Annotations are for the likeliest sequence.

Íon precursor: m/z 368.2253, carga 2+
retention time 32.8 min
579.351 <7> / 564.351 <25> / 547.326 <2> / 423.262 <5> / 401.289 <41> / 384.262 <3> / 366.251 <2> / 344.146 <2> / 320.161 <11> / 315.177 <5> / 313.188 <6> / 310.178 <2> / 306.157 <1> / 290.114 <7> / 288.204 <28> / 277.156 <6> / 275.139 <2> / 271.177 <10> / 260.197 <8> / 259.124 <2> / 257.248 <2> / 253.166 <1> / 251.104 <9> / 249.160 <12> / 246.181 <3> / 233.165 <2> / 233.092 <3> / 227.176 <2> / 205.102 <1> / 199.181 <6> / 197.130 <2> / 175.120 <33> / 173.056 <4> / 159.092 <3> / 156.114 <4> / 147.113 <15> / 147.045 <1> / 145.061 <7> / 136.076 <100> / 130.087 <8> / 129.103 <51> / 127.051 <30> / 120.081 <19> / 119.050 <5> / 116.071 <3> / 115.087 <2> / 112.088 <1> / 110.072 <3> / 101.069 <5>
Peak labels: {"147.113": "y1 +K", "260.197": "y2 +L", "423.262": "y3 +Y", "579.351": "y5 +GV", "313.188": "b4", "130.087": "y1-NH3", "129.103": "a2", "320.161": "int. GVY", "136.076": "Imm-Y"}
Candidates, best first:
1. GVGVYLK	0.90
Chemical formula: C35H58N8O9
Measured neutral mass: 734.436 Da

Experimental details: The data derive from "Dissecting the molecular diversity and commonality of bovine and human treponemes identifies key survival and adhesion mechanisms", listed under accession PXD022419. Sample conditions: material: cell pellet. The proteins had been digested by trypsin. Mass spectrometer: Q Exactive.